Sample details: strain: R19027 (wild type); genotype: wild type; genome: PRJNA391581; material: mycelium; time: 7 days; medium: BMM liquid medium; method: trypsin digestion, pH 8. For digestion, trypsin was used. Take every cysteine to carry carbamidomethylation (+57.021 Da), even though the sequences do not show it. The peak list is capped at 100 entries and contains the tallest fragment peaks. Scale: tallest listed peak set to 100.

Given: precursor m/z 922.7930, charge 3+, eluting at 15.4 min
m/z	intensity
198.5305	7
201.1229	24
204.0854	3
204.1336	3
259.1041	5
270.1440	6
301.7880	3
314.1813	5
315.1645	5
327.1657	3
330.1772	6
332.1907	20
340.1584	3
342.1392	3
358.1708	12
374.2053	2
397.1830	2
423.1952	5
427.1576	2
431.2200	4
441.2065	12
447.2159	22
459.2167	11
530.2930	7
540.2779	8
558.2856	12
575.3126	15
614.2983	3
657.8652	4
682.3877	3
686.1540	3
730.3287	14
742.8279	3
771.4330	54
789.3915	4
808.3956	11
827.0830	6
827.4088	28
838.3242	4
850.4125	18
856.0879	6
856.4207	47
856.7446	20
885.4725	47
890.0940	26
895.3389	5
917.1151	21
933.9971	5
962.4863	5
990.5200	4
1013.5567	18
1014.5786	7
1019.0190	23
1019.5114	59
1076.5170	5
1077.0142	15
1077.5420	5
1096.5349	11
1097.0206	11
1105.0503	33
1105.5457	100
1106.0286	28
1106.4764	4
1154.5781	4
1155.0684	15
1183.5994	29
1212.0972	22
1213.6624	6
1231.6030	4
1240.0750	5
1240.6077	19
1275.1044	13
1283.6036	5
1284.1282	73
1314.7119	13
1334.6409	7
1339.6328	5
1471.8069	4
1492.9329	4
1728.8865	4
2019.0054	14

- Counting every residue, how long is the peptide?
  Residue count: 29.

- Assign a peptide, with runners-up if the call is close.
  VTSGGGVGDGGGHEEGVTTVKNPVKDQGK
Confidence in the match: very high, 99%
Competing matches: -

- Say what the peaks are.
  771.4330 = y7, 885.4725 = y8, 1105.0503 = y22(2+), 201.1229 = b2, 1019.0190 = y20(2+), 447.2159 = y4, 917.1151 = precursor-NH3(3+), 332.1907 = y3, 1013.5567 = y9, 575.3126 = y5, 2019.0054 = y20-H2O, 730.3287 = b9, 1275.1044 = y27-NH3(2+), 1314.7119 = y12, 441.2065 = b6-H2O, 558.2856 = b7, 459.2167 = b6, 1096.5349 = b24(2+), 540.2779 = b7-H2O, 530.2930 = a7, 856.0879 = y27(3+), 270.1440 = b3-H2O, 1213.6624 = y11, 315.1645 = y3-NH3, 314.1813 = y3-H2O, 1283.6036 = y27(2+), 259.1041 = int SGGG, 1076.5170 = y21(2+), 1728.8865 = y16, 1231.6030 = y26-NH3(2+), 431.2200 = a6, 1154.5781 = y23(2+), 657.8652 = y12(2+), 990.5200 = y19(2+), 327.1657 = b4-H2O, 204.1336 = y2